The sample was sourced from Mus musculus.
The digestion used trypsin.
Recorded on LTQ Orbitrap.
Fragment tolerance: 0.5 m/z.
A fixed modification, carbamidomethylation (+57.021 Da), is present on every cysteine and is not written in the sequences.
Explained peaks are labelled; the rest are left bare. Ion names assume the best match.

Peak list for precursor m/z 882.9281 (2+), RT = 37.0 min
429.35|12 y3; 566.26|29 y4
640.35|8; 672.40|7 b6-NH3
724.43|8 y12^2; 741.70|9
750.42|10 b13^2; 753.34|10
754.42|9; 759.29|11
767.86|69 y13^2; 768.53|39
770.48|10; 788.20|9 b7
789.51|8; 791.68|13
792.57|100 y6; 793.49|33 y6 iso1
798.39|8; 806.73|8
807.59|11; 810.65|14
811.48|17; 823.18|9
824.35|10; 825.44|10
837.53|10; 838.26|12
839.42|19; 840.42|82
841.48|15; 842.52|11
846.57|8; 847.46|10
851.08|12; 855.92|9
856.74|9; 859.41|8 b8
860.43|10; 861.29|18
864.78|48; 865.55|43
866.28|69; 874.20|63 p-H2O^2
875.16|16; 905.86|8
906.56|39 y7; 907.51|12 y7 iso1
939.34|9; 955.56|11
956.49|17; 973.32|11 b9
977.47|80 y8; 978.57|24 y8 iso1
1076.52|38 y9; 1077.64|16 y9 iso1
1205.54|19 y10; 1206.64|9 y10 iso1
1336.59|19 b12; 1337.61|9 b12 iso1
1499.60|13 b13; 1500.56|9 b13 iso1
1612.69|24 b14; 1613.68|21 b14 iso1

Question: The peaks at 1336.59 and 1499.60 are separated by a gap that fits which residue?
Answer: The distance between the peaks is 163.01, which fits the residue mass of tyrosine (Y), 163.06.

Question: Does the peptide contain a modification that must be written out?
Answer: Yes, this peptide has a heavy SILAC label on K15.

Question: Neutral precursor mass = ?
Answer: Mass (neutral) 1763.842 Da, computed as (m/z − 1.00728) × 2.

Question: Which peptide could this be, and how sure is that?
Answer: TESNQEVANPEHYIK(+6) - almost certain